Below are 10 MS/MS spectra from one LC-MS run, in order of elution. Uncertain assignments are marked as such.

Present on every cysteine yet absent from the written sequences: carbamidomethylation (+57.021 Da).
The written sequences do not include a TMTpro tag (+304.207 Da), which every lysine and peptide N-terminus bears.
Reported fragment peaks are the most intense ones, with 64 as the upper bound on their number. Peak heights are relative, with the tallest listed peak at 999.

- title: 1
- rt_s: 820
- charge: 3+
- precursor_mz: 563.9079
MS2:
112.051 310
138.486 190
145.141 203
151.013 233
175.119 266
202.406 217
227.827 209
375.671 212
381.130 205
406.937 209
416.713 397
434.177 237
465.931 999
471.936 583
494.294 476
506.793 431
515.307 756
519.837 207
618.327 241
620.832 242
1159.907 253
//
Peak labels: none
Proposed sequence: none found

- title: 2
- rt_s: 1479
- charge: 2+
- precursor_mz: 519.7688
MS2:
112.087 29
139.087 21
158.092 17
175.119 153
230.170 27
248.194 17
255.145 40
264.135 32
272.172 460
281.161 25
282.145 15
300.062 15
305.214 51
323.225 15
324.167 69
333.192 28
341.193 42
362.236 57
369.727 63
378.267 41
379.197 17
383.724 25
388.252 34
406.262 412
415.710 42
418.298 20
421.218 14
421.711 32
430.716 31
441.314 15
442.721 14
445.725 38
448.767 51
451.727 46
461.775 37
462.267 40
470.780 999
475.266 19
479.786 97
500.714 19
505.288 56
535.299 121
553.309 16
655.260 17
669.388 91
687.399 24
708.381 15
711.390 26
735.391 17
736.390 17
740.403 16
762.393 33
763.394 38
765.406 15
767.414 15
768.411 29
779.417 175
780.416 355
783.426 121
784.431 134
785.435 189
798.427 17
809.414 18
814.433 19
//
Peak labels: none
Proposed sequence: unassigned

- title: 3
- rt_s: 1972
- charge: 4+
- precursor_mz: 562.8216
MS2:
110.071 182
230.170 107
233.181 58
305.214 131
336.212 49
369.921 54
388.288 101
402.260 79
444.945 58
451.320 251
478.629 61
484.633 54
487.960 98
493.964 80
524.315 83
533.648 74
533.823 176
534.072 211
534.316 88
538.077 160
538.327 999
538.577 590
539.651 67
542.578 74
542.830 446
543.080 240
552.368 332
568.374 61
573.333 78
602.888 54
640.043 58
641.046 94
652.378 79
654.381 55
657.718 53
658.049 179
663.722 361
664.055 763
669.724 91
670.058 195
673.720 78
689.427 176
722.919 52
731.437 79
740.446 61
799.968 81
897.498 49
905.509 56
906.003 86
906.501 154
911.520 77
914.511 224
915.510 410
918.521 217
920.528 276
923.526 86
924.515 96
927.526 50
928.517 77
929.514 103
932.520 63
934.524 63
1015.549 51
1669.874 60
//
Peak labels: 451.320 is y1 +K | 552.368 is y2 +T | 689.427 is y3 +H | 568.374 is b4²⁺ | 336.212 is y3-H2O²⁺ | 928.517 is y5-H2O | 929.514 is y5-NH3 | 1015.549 is y6-H3PO4 | 602.888 is b5-H3PO4²⁺ | 731.437 is b7-H3PO4²⁺ | 799.968 is b8-H3PO4²⁺ | 538.327 is precursor-H3PO4⁴⁺ | 110.071 is imm H | 305.214 is intact tag | 538.577 is precursor-H3PO4⁴⁺ isotope
Proposed sequence: LRKES[Phospho]QEHTK
Probability: 0.95
Close rivals: nothing close
Backbone bonds with an ion: 4 of 9; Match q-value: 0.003; Species: Homo sapiens

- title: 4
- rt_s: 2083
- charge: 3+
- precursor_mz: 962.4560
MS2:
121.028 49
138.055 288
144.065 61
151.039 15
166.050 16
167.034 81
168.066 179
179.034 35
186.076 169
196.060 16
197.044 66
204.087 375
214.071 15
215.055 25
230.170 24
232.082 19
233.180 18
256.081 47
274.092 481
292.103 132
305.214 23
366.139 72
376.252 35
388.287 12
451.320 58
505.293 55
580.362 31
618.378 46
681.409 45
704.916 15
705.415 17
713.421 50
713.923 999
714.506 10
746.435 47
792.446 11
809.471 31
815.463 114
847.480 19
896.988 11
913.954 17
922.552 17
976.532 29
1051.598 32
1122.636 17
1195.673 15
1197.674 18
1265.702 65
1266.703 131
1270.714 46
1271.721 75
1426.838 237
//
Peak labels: none
Proposed sequence: unknown

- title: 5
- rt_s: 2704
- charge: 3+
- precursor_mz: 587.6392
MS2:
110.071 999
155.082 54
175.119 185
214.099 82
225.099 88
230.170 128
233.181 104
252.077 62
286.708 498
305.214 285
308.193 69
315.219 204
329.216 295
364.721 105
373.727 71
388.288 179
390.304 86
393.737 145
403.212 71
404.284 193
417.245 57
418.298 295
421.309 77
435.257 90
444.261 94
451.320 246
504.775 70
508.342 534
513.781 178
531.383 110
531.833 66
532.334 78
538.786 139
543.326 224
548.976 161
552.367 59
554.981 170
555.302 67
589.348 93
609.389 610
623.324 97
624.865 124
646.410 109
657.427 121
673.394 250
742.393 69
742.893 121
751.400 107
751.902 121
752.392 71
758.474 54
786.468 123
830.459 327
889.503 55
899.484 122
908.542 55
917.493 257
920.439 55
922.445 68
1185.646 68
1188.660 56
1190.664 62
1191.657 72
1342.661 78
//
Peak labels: 451.320 is y1 +K | 508.342 is y2 +G | 609.389 is y3 +T | 373.727 is y4²⁺ +H | 417.245 is y5²⁺ +S | 418.298 is b1 +L | 531.383 is b2 +L | 646.410 is b3 +D | 364.721 is y4-H2O²⁺ | 623.324 is y9-H3PO4²⁺ | 830.459 is b5-H3PO4 | 917.493 is b6-H3PO4 | 390.304 is a1 | 554.981 is precursor-H3PO4³⁺ | 225.099 is internal SH | 110.071 is imm H | 305.214 is intact tag
Proposed sequence: LLDS[Phospho]DSHTGK
Probability: 0.95
Close rivals: nothing close
Backbone bonds with an ion: 8 of 9; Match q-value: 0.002; Species: Homo sapiens

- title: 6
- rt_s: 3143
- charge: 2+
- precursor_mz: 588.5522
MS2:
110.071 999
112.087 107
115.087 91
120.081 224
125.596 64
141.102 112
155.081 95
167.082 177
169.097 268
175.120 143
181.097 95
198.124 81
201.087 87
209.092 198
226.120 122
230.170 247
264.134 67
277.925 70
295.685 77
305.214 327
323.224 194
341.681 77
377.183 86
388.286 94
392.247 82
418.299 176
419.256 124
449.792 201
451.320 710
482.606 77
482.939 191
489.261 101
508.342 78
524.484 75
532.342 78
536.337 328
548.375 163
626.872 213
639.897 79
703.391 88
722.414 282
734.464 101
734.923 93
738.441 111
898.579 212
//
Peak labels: none
Proposed sequence: not identified

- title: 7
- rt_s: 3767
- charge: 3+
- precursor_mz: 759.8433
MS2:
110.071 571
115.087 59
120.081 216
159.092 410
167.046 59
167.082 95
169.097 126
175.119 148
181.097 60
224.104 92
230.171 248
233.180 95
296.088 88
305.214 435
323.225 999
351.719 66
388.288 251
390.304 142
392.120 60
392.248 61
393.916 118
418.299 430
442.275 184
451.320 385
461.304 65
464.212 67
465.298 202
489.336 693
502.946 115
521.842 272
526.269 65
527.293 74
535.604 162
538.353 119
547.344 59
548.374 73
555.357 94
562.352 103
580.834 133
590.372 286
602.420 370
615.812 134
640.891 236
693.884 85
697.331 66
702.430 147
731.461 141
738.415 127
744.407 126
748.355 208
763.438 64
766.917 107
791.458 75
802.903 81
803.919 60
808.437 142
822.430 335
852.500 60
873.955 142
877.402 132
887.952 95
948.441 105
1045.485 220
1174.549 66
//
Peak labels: none
Proposed sequence: none found

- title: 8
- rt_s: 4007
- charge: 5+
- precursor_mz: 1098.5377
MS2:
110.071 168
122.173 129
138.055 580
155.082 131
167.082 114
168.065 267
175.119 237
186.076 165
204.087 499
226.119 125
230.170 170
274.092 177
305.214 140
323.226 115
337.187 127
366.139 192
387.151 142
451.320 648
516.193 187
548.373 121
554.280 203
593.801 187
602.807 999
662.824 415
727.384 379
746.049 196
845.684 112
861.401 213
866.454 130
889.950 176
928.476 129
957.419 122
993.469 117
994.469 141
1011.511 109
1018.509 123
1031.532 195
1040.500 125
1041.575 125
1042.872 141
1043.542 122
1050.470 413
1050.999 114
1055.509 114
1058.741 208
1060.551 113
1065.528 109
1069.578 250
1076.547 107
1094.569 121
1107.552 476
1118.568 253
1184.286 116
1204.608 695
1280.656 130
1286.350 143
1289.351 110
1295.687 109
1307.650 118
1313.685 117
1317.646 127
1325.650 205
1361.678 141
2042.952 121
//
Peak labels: none
Proposed sequence: no confident match

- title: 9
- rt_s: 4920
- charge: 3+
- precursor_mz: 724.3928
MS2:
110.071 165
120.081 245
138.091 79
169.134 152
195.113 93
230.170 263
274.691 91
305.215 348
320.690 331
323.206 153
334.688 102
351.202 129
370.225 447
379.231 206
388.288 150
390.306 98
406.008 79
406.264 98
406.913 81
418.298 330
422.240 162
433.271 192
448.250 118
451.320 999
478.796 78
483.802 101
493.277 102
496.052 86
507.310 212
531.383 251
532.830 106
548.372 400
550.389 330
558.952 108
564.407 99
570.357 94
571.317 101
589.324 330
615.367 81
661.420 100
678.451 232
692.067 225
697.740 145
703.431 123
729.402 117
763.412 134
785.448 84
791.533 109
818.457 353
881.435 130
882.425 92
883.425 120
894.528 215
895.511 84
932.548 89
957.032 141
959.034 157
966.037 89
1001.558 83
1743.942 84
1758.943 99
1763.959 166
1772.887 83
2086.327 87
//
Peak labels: none
Proposed sequence: not identified

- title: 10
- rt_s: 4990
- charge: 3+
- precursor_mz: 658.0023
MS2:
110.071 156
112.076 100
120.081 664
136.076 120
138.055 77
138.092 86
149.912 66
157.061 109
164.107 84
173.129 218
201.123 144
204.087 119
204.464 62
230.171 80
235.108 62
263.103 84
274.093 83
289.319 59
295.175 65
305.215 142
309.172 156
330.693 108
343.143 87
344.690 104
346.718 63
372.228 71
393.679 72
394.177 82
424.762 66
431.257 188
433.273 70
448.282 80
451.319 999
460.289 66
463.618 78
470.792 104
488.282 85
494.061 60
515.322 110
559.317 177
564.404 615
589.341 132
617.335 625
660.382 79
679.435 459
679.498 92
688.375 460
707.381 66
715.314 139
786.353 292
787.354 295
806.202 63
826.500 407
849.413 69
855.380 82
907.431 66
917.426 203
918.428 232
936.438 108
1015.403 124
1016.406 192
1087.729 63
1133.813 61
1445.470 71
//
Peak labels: 451.319 is y1 +K | 564.404 is y2 +L | 679.435 is y3 +D | 826.500 is y4 +F | 715.314 is b3 +GS[Phospho]W | 786.353 is b4 +A | 431.257 is b2-H3PO4 | 617.335 is b3-H3PO4 | 688.375 is b4-H3PO4 | 1015.403 is b6-H2O | 173.129 is internal SI-CO | 201.123 is internal SI | 235.108 is internal FD-CO | 263.103 is internal FD | 120.081 is imm F | 305.215 is intact tag | 787.354 is b4 isotope
Proposed sequence: GS[Phospho]WACSIFDLK
Probability: 0.98
Close rivals: nothing close
Backbone bonds with an ion: 6 of 10; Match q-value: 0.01; Species: Homo sapiens

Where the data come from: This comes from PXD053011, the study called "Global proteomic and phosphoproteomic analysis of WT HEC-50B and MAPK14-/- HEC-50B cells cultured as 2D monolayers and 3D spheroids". Organism of origin: Homo sapiens. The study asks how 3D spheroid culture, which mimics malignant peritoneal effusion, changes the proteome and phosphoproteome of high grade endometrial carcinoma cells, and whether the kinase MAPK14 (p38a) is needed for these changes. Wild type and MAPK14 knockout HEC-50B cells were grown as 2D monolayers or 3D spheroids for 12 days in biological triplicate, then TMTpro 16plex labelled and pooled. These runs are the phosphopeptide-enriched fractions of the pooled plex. Recorded for this sample: strain: HEC-50B; material: cells; time: 12 days culture; extract: phosphopeptides (Fe-NTA enrichment); mixed conditions: wild type and MAPK14 knockout, 2D monolayer and 3D spheroid; fraction: 1. Enzymatic digestion was performed using trypsin. Spectra were acquired by HCD fragmentation; the instrument was Orbitrap Exploris 480.